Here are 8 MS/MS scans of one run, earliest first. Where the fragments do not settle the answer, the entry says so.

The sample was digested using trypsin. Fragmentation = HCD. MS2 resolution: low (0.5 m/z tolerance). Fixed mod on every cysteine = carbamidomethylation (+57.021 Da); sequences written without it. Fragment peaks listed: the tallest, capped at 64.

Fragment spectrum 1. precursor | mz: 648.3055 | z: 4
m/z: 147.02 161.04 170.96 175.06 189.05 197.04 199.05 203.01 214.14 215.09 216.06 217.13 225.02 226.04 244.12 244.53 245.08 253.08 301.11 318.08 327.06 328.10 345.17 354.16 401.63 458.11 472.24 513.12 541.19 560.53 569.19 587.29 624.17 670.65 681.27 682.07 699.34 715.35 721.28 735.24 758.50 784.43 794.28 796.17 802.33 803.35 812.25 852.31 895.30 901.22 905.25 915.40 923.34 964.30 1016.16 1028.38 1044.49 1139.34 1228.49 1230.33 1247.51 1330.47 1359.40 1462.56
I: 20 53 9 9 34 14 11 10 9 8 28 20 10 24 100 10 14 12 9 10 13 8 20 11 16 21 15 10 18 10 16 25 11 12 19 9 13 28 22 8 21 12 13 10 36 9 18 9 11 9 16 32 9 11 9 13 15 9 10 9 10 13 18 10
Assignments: 147.02 (y1) | 244.12 (y2) | 345.17 (y3) | 587.29 (y5) | 715.35 (y6) | 802.33 (y7) | 401.63 (y7++) | 915.40 (y8) | 1044.49 (y9) | 796.17 (y14++) | 758.50 (y20+++) | 189.05 (b2) | 318.08 (b3) | 1230.33 (b11) | 226.04 (y2-H2O) | 170.96 (b2-H2O) | 161.04 (a2) | 458.11 (y4 or y8++) | 803.35 (y7 13C)
Possible peptides: {"TSQ[Deamidated]LTDHSEETNSDELSKELTPK": "55%", "TSQLTDHSEETN[Deamidated]SDELSKELTPK": "40%"}
The site of the modification is ambiguous.
Measured neutral mass: 2589.193 Da

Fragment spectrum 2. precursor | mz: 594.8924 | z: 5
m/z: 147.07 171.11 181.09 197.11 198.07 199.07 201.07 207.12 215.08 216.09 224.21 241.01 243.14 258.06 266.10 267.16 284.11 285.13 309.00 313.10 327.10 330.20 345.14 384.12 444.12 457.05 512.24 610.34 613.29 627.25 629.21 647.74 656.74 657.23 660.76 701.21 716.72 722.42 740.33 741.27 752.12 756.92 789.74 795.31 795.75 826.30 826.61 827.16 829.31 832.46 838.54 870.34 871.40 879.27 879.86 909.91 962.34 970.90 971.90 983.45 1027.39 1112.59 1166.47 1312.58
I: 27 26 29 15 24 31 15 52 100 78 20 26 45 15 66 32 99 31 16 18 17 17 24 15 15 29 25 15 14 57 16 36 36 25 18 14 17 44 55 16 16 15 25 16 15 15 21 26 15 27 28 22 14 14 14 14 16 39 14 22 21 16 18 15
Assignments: 147.07 (y1) | 284.11 (y2) | 512.24 (y4) | 627.25 (y5) | 740.33 (y6) | 983.45 (y8) | 1112.59 (y9) | 1312.58 (y11) | 656.74 (y11++) | 970.90 (y16++) | 647.74 (y16+++) | 1027.39 (y17++) | 838.54 (y21+++) | 243.14 (b2) | 330.20 (b3) | 266.10 (y2-H2O) | 215.08 (a2) | 741.27 (y6 13C)
Possible peptides: {"IESQEN[Deamidated]SKLSQEFHSLEDKLDLDHK": "65%", "IESQ[Deamidated]ENSKLSQEFHSLEDKLDLDHK": "25%"}
The site of the modification is ambiguous.
Measured neutral mass: 2969.426 Da

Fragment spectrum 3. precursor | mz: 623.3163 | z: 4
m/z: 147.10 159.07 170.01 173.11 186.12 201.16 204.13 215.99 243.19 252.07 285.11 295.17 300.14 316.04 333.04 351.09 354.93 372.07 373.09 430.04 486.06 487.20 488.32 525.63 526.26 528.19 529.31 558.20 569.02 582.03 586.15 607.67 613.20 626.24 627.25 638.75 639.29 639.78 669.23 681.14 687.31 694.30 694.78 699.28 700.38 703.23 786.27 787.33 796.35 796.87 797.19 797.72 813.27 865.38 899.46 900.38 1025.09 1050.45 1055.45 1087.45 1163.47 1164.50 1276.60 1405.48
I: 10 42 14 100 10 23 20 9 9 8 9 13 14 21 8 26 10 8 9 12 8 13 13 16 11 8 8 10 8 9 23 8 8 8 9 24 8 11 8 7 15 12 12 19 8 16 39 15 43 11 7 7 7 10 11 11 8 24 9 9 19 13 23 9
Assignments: 147.10 (y1) | 204.13 (y2) | 351.09 (y3) | 488.32 (y4) | 1050.45 (y9) | 1163.47 (y10) | 1276.60 (y11) | 638.75 (y11++) | 1405.48 (y12) | 703.23 (y12++) | 796.35 (y13++) | 201.16 (b2) | 687.31 (b7) | 786.27 (b8) | 899.46 (b9) | 607.67 (b11++) | 186.12 (y2-H2O) | 333.04 (y3-H2O) | 669.23 (b7-H2O) | 173.11 (a2) | 159.07 (imm. W) | 787.33 (b8 13C) | 1164.50 (y10 13C)
Possible peptides: {"TVGGKEDVIWELLN[Ammonia-loss]HAQEHFGK": "55%", "TVGGKEDVIWELLNHAQ[Ammonia-loss]EHFGK": "15%", "other": "30%"}
The site of the modification is ambiguous.
Measured neutral mass: 2489.236 Da

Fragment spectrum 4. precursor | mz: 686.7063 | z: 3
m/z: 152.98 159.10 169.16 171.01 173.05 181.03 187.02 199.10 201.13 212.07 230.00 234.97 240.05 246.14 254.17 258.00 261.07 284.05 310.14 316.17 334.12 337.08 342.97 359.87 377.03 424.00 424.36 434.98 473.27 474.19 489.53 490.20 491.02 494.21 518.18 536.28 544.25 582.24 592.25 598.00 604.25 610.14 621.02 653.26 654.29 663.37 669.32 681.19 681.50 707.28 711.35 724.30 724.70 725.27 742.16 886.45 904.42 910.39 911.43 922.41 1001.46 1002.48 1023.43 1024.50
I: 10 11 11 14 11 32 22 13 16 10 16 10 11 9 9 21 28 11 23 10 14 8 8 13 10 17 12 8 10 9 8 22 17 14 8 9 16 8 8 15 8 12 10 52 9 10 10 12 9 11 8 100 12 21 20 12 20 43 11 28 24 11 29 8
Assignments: no assignments
Possible peptides: no reliable match
Measured neutral mass: 2057.097 Da

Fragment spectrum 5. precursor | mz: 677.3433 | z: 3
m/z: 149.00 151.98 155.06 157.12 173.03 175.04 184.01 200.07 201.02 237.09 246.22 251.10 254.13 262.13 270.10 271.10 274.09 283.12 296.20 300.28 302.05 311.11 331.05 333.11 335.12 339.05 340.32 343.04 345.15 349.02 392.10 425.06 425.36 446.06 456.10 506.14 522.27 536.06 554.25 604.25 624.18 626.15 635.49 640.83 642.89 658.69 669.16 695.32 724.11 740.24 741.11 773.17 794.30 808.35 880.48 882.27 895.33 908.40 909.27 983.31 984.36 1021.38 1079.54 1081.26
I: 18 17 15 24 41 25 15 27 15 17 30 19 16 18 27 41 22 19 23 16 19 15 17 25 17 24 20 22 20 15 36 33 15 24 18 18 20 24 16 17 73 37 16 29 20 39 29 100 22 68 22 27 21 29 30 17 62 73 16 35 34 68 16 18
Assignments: 262.13 (y2) | 425.06 (y3) | 624.18 (y5) | 695.32 (y6) | 808.35 (y7) | 895.33 (y8) | 506.14 (b4) | 669.16 (b5) | 740.24 (b6) | 908.40 (b8) | 1021.38 (b9) | 658.69 (b12-H2O++) | 184.01 (a2) | 331.05 (a3) | 741.11 (b6 13C)
Possible peptides: {"NPFM[Oxidation]YAPAILSLAAQYDK with an M+1 precursor": "95%"}
Formula: C94H141N21O27S; Bonds covered: 11 of 17; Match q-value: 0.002; Measured neutral mass: 2029.008 Da (M+1 peak)

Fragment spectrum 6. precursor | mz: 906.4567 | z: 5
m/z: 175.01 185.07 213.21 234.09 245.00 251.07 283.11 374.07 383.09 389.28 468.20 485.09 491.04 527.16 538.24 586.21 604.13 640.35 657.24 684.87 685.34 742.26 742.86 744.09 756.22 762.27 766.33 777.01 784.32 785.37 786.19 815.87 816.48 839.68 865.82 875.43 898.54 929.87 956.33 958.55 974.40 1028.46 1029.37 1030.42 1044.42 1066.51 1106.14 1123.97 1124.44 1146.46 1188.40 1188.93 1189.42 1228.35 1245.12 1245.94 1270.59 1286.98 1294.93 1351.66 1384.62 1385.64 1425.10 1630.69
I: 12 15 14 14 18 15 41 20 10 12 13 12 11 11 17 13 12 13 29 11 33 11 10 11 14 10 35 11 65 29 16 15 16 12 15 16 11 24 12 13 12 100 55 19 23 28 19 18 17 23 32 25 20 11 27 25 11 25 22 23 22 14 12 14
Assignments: 175.01 (y1) | 383.09 (y3) | 1028.46 (y8) | 1270.59 (y10) | 1384.62 (y11) | 1630.69 (y13) | 815.87 (y13++) | 1123.97 (y18++) | 1188.40 (y19++) | 1245.12 (y20++) | 1294.93 (y21++) | 1351.66 (y22++) | 1425.10 (y23++) | 251.07 (b2) | 538.24 (b5) | 685.34 (b6) | 784.32 (b7) | 1066.51 (b10) | 777.01 (b14++) | 640.35 (y5-H2O) | 766.33 (b7-H2O) | 1146.46 (b11-NH3) | 234.09 (b4++ or b2-NH3) | 785.37 (b7 13C) | 1029.37 (y8 13C) | 1385.64 (y11 13C)
Possible peptides: {"LHTDAFVPGQPFELQFLVLEN[Ammonia-loss]EYQVFVNNKPICQFAHR": "55%", "LHTDAFVPGQPFELQFLVLENEYQ[Ammonia-loss]VFVNNKPICQFAHR": "20%", "other": "25%"}
The site of the modification is ambiguous.
Measured neutral mass: 4527.247 Da

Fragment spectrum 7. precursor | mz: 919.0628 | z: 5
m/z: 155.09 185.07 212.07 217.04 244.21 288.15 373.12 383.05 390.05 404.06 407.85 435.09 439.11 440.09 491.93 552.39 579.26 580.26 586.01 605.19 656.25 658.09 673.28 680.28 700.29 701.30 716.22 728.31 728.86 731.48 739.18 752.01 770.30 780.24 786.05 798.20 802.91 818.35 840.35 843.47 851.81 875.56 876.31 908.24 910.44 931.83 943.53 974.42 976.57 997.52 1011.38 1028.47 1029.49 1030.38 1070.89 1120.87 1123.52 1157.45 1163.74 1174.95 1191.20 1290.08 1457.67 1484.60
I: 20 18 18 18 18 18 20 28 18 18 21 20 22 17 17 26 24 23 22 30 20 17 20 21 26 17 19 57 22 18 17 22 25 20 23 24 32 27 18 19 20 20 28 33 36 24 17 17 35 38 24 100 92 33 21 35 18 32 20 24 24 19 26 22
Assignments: 383.05 (y3) | 658.09 (y5) | 818.35 (y6) | 1028.47 (y8) | 728.86 (y12++) | 802.91 (y13++) | 997.52 (y16++) | 876.31 (b15++) | 1011.38 (y8-NH3) | 673.28 (b6-NH3) | 974.42 (b9-NH3)
Possible peptides: {"VRTDAFM[Oxidation]PGQSFELRFLVLENEYQVFVNSKPICQFAHR with an M+2 precursor": "35%", "VRTDAFMP[Oxidation]GQSFELRFLVLENEYQVFVNSKPICQFAHR with an M+2 precursor": "25%", "VRTDAFM[Oxidation]PGQSFELRFLVLEN[Deamidated]EYQVFVNSKPICQFAHR with an M+1 precursor": "15%", "other": "25%"}
Measured neutral mass: 4590.278 Da (M+2 peak)

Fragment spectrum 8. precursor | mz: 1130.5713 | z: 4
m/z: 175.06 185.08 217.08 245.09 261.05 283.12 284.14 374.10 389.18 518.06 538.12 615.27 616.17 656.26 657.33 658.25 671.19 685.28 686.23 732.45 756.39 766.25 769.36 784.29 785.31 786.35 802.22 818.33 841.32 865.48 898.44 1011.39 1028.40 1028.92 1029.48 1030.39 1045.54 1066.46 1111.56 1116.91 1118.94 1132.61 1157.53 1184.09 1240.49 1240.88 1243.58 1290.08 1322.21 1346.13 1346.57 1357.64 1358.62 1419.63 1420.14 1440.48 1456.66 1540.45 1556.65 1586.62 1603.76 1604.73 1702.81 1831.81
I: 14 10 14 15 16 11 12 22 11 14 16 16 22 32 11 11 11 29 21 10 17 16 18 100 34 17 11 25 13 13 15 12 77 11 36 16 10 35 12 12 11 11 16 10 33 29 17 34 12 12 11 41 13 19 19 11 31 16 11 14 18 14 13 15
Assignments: 175.06 (y1) | 658.25 (y5) | 818.33 (y6) | 1028.40 (y8) | 1243.58 (y10) | 1357.64 (y11) | 1456.66 (y12) | 1603.76 (y13) | 1702.81 (y14) | 1184.09 (y19++) | 1240.49 (y20++) | 1290.08 (y21++) | 1346.57 (y22++) | 898.44 (y22+++) | 1420.14 (y23++) | 538.12 (b5) | 685.28 (b6) | 784.29 (b7) | 1066.46 (b10) | 656.26 (b12++) | 841.32 (b15++) | 1011.39 (y8-NH3) | 766.25 (b7-H2O) | 1132.61 (b20-H2O++) | 756.39 (a7) | 785.31 (b7 13C) | 1358.62 (y11 13C) | 1604.73 (y13 13C)
Possible peptides: {"LHTDAFVPGQPFELQFLVLEN[Deamidated]EYQVFVNSKPICQFAHR": "35%", "LHTDAFVPGQPFELQFLVLENEYQVFVNSKPICQFAHR with an M+1 precursor": "25%", "LHTDAFVPGQPFELQFLVLENEYQ[Deamidated]VFVNSKPICQFAHR": "15%", "LHTDAFVPGQ[Deamidated]PFELQFLVLENEYQVFVNSKPICQFAHR": "5%", "other": "20%"}
Measured neutral mass: 4518.256 Da